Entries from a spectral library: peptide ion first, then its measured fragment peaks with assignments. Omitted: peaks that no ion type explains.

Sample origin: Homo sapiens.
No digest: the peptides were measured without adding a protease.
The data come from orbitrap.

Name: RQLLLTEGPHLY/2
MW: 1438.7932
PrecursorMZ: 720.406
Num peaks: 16
101.071 8 Q immonium
110.071 51 H immonium
136.076 77 Y immonium
182.081 13 y1
187.145 22 internal LT-CO
197.128 10 internal LT-H2O
207.125 9 internal PH-CO
215.138 8 internal LT
235.118 8 internal PH
292.142 6 internal GPH
432.225 8 y3
624.417 14 b5
854.514 25 b7
911.538 100 b8
1117.645 57 a10
1145.646 60 b10
Confidence: 99%

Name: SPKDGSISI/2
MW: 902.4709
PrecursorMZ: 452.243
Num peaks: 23
70.066 36 P immonium
84.081 16 K-NH3 immonium
86.097 100 L/I immonium
132.102 50 y1
157.097 10 a2
185.092 7 b2
201.123 10 y2-H2O
219.134 57 y2
226.155 2 internal PK
258.145 5 internal GSI
295.175 2 b3-H2O
313.187 2 b3
386.696 2 b8 2+
485.235 2 b5
554.254 9 b6-H2O
572.267 22 b6
598.319 3 internal PKDGSI
657.353 6 a7
667.343 11 b7-H2O
685.354 35 b7
719.392 2 y7
754.367 7 b8-H2O
772.381 8 b8
Confidence: 99%

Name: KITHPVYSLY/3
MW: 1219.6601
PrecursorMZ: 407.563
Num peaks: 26
86.097 54 L/I immonium
110.072 8 H immonium
136.076 100 Y immonium
169.134 9 internal PV-CO
182.082 56 y1
197.129 5 internal PV
223.108 2 internal YS-CO
235.119 1 internal HP
239.114 6 internal TH
251.103 1 internal YS
338.710 3 b6 2+
352.199 1 internal ITH
360.193 2 internal PVY
447.227 3 internal PVYS
452.297 1 a4
454.751 3 b8-H2O 2+
463.266 1 b4-NH3
463.759 2 b8 2+
480.294 16 b4
648.420 12 a6
676.415 6 b6
839.475 2 b7
898.518 1 a8
908.504 9 b8-H2O
926.507 7 b8
1220.665 23 p
Confidence: 99%

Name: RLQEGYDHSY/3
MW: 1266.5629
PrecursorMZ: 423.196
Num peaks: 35
101.072 16 Q immonium
102.056 42 E immonium
110.072 40 H immonium
112.088 8 R-NH3 immonium
136.076 100 Y immonium
182.082 6 y1
225.099 20 internal HS
242.198 19 a2
253.094 47 internal DH
253.164 4 b2-NH3
269.113 4 y2
270.193 78 b2
322.115 7 internal DHS-H2O
340.126 13 internal DHS
370.257 18 a3
381.225 10 b3-NH3
388.163 12 y3-H2O
398.252 88 b3
406.172 18 y3
416.157 10 internal YDH
473.178 7 internal GYDH
499.300 11 a4
503.189 19 y4-H2O
510.270 8 b4-NH3
521.201 32 y4
527.295 20 b4
556.319 4 a5
567.290 12 b5-NH3
584.314 23 b5
666.250 5 y5-H2O
684.261 15 y5
723.276 6 y6-H2O
741.285 17 y6
852.317 7 y7-H2O
1267.568 45 p
Confidence: 99%

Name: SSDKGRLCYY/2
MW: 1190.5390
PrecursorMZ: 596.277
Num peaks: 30
84.082 51 K-NH3 immonium
86.097 10 L/I immonium
88.040 3 D immonium
101.108 3 K immonium
112.087 2 R-NH3 immonium
136.076 100 Y immonium
147.077 33 a2
157.061 12 b2-H2O
175.072 21 b2
182.081 51 y1
239.085 7 internal CY-CO
244.129 8 internal DK
267.079 2 internal CY
272.088 11 b3-H2O
290.099 4 b3
345.146 18 y2
424.207 5 b8 2+
631.316 5 b6
717.338 2 y5
744.400 3 b7
774.361 100 y6
819.412 5 a8
830.385 4 b8-NH3
847.407 14 b8
902.459 40 y7
982.475 37 a9
1000.463 2 y8-NH3
1010.467 24 b9
1017.479 51 y8
1104.514 16 y9
Confidence: 99%